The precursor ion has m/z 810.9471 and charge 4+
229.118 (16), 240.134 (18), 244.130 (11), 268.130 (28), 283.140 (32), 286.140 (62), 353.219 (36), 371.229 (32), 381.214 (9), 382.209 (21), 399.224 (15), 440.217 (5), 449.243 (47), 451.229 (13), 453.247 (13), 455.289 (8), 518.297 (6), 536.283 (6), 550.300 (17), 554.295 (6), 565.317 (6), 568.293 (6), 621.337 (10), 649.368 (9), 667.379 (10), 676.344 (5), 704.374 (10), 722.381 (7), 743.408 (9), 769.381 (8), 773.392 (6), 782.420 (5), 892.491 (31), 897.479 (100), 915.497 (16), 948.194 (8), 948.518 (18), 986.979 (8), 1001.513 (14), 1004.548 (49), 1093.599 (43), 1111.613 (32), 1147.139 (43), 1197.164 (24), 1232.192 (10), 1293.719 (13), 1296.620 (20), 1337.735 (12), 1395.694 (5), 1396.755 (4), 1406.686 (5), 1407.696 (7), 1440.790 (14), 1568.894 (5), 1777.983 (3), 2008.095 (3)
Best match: EVGIPAPNAVATLPDNIKFVTPVPGPQGKEGK
Estimated confidence: very likely
Mods: none
Molecular formula: C147H238N38O44
Calculated mass: 3239.7554 Da
Precursor mass error: +1.2 ppm
Order not fixed by the main ion series: E1-V2, P5-A6, P7-N8, A9-V10, T12-L13, P14-I17, V20-T21, P22-V23, P24-G25, P26-Q27, G28-K32
Fragment matches: y(5) (518.297), y(7) (743.408), y(9) (897.479), y(9)^2 (449.243), y(11) (1093.599), y(13) (1293.719), y(14) (1440.790), y(15) (1568.894), y(19) (2008.095), y(19)^2 (1004.548), y(21)^2 (1111.613), y(22)^2 (1147.139), y(24)^2 (1232.192), y(26)^2 (1337.735), y(28)^3 (948.194), b(2) (229.118), b(3) (286.140), b(4) (399.224), b(10) (948.518), y(8)-H2O (782.420), y(17)-H2O (1777.983), b(3)-H2O (268.130), b(4)-H2O (381.214), b(18)-NH3^2 (892.491), a(4) (371.229), int(APN) (283.140), int(PNAV) (382.209), int(LPDN) (440.217), int(PAPNA) (451.229), int(PNAVA) (453.247), int(PAPNAV) (550.300), int(PNAVAT) (554.295)

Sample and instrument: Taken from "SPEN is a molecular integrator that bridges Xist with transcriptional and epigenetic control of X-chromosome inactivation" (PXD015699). In terms of species, the sample is from Mus musculus. The sample: material: nuclear extract; extract: GFP-trap immunoprecipitate. The sample was digested using trypsin. Fragmentation: HCD; instrument: Q Exactive HF-X.